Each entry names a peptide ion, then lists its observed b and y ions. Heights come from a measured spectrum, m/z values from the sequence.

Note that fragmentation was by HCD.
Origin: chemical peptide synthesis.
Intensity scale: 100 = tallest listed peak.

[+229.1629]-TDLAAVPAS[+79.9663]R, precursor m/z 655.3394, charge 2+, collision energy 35
175.119	27	y1
331.218	33	b1
446.245	94	b2
510.207	4	y4
559.329	22	b3
630.366	42	b4
701.403	100	b5
800.472	86	b6

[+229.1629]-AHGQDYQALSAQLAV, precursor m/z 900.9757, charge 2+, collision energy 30
189.123	2	y2
301.207	4	b1
302.207	2	y3
430.266	1	y4
438.266	4	b2
495.288	1	b3
515.251	48	b7++
550.770	100	b8++
607.312	29	b9++
623.346	3	b4
650.828	17	b10++
686.346	7	b11++
738.373	9	b5
750.376	19	b12++
750.876	26	y14++
806.918	6	b13++
842.436	1	b14++
1029.495	11	b7
1100.532	10	b8
1213.616	10	b9
1300.648	3	b10
1371.685	3	b11
1499.744	1	b12
1500.744	1	y14

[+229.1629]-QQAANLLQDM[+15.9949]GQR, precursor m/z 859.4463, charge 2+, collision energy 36
175.119	50	y1
303.178	7	y2
358.229	100	b1
360.199	36	y3
486.287	75	b2
507.234	29	y4
557.324	57	b3
628.362	50	b4
742.405	89	b5
855.489	75	b6
968.573	50	b7
1096.631	21	b8
1211.658	46	b9
1232.605	4	y11
1360.664	4	y12

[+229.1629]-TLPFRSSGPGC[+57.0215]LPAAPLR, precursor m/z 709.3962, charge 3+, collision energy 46
175.119	100	y1
288.203	5	y2
331.218	65	b1
369.237	17	y7++
385.256	27	y3
422.766	5	b5++
444.302	89	b2
456.293	12	y4
527.330	14	y5
538.309	16	b8++
615.346	10	b10++
624.383	62	y6
688.423	13	b4
695.361	30	b11++
737.467	9	y7
751.903	5	b12++
897.497	7	y8
1195.625	5	y12

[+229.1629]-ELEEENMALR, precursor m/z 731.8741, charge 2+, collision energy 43
175.119	100	y1
288.203	15	y2
359.213	62	b1
472.297	30	b2
490.281	10	y4
601.339	42	b3
604.324	27	y5
730.382	42	b4
733.366	19	y6
859.425	47	b5
862.409	17	y7
973.468	59	b6
991.451	10	y8
1104.508	29	b7
1175.545	4	b8

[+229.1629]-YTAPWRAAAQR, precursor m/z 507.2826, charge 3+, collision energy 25
175.119	62	y1
336.699	3	y6++
374.215	5	y3
393.234	5	b1
429.738	4	y7++
445.252	20	y4
478.265	3	y8++
494.281	11	b2
502.779	21	b6++
513.783	8	y9++
516.289	29	y5
564.307	14	y10++
565.318	52	b3
573.817	14	b8++
609.335	28	b9++
672.390	10	y6
673.364	100	b10++
848.450	6	b5
858.469	8	y7

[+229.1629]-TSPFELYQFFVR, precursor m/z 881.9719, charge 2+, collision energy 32
175.119	66	y1
274.187	7	y2
331.218	80	b1
418.250	100	b2
421.256	10	y3
515.303	1	b3
551.290	7	y8++
568.324	11	y4
662.371	12	b4
673.351	2	y10++
696.383	10	y5
716.867	1	y11++
791.414	57	b5
859.446	21	y6
904.498	52	b6
972.530	30	y7
1067.561	25	b7
1101.573	12	y8
1195.620	21	b8
1248.641	8	y9
1342.688	12	b9
1345.694	64	y10
1432.726	40	y11
1489.756	8	b10
1588.825	13	b11

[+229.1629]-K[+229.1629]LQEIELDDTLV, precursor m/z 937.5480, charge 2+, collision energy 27
231.170	4	y2
587.428	3	b1
600.374	16	b6++
656.916	16	b7++
700.512	2	b2
714.429	37	b8++
771.943	67	b9++
822.466	100	b10++
828.571	2	b3
879.008	59	b11++
957.613	3	b4
1070.697	4	b5
1199.740	5	b6
1312.824	3	b7
1427.851	1	b8
1542.878	1	b9